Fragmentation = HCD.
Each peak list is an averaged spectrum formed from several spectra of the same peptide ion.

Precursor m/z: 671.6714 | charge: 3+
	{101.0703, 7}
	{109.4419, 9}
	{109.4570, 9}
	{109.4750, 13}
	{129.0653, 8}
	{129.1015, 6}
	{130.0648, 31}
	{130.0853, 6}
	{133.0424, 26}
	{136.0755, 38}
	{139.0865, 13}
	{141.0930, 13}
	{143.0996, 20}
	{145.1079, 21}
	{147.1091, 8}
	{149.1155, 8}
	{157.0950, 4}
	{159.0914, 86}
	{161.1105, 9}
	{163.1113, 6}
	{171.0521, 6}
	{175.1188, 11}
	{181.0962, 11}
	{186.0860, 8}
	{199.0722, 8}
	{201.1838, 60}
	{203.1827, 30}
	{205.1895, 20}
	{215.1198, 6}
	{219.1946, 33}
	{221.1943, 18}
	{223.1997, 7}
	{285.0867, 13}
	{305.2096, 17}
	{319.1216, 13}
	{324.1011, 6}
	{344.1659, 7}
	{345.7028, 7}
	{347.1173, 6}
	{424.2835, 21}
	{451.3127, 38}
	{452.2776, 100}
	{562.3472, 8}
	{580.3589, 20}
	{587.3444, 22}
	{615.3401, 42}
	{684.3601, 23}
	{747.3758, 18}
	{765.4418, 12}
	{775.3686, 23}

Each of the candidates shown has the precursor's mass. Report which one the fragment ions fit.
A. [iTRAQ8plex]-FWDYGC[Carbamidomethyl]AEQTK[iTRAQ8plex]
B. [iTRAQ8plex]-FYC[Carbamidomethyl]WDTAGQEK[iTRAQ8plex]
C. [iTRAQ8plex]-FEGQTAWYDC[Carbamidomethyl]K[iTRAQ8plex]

Candidate B, [iTRAQ8plex]-FYC[Carbamidomethyl]WDTAGQEK[iTRAQ8plex].

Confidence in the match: 0.99
Ions assigned: 101.0703 is immonium Q; 129.0653 is internal AG; 133.0424 is immonium C(cam); 136.0755 is immonium Y; 159.0914 is immonium W; 186.0860 is internal GQ; 305.2096 is whole tag; 319.1216 is internal C[Carbamidomethyl]W-CO; 324.1011 is internal YC[Carbamidomethyl]; 345.7028 is y(3)-H2O++; 347.1173 is internal C[Carbamidomethyl]W; 424.2835 is a(1); 451.3127 is y(1); 452.2776 is b(1); 562.3472 is y(2)-H2O; 580.3589 is y(2); 587.3444 is a(2); 615.3401 is b(2); 747.3758 is a(3); 765.4418 is y(4); 775.3686 is b(3)